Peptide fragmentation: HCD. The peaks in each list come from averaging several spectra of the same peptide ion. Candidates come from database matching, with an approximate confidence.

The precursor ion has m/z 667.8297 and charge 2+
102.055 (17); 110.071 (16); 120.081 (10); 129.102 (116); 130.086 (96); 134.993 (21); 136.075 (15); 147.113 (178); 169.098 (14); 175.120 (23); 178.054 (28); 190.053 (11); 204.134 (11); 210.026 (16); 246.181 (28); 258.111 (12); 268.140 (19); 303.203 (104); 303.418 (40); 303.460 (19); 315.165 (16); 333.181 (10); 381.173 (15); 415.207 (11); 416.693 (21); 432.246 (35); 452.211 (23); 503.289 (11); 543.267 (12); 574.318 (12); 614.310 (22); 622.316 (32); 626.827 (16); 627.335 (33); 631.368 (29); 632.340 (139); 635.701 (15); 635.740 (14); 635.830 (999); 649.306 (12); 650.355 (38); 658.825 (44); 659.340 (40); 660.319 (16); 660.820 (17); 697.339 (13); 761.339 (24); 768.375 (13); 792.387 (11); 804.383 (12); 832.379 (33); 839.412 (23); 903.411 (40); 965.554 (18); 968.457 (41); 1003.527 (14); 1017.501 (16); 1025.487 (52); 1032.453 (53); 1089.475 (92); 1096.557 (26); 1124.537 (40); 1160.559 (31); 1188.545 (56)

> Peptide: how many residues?
Length: 12 residues.

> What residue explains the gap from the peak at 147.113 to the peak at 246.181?
The observed gap, 99.068, agrees with the residue mass of valine (V), 99.068.

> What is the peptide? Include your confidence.
Q(pyro)RFQAM(ox)AAEGVK (confident)

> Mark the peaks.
{"102.055": "Imm-E", "120.081": "Imm-F", "129.102": "y1-H2O", "130.086": "y1-NH3", "147.113": "y1", "246.181": "y2", "258.111": "internal AEG", "268.140": "b2", "303.203": "y3", "381.173": "b6++", "415.207": "b3", "416.693": "b7++", "432.246": "y4", "452.211": "b8++", "503.289": "y5", "543.267": "b4", "574.318": "y6", "614.310": "b5", "635.830": "precursor-CH4SO++", "658.825": "precursor-H2O++", "697.339": "b6-CH4SO", "761.339": "b6", "768.375": "b7-CH4SO", "792.387": "y8", "804.383": "a7", "832.379": "b7", "839.412": "b8-CH4SO", "903.411": "b8", "968.457": "b9-CH4SO", "1003.527": "y10-CH4SO", "1025.487": "b10-CH4SO", "1032.453": "b9", "1089.475": "b10", "1124.537": "b11-CH4SO", "1160.559": "a11", "1188.545": "b11"}